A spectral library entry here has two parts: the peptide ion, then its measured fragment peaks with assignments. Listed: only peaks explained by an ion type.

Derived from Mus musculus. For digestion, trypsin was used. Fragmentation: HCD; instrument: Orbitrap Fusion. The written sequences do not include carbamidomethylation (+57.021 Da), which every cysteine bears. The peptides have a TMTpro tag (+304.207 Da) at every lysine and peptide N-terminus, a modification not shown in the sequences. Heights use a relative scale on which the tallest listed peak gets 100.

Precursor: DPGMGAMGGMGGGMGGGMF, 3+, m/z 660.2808
104.053   100 [immonium M]
120.081   59 [immonium F]
166.087   42 [y1]
172.072   11 [internal GGG]
189.069   17 [internal GM]
246.091   19 [internal GMG]
297.128   14 [y2]
303.114   10 [internal GGMG]
305.215   9 [intact tag]
420.244   72 [b1]
574.318   97 [b3]
677.362   8 [a4]
705.358   24 [b4]
762.380   59 [b5]
805.423   17 [a6]
833.418   91 [b6]
964.461   23 [b7]
1021.474   12 [b8]
1078.502   26 [b9]
Reliability: 99%

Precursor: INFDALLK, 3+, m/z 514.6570
120.081   46 [immonium F]
263.103   10 [internal FD]
305.215   16 [intact tag]
377.146   5 [internal NFD]
390.305   8 [a1]
418.299   34 [b1]
451.321   100 [y1]
532.343   65 [b2]
564.405   62 [y2]
651.417   7 [a3]
677.487   9 [y3]
679.411   17 [b3]
794.437   73 [b4]
837.476   7 [a5]
865.474   64 [b5]
978.559   11 [b6]
Reliability: 99%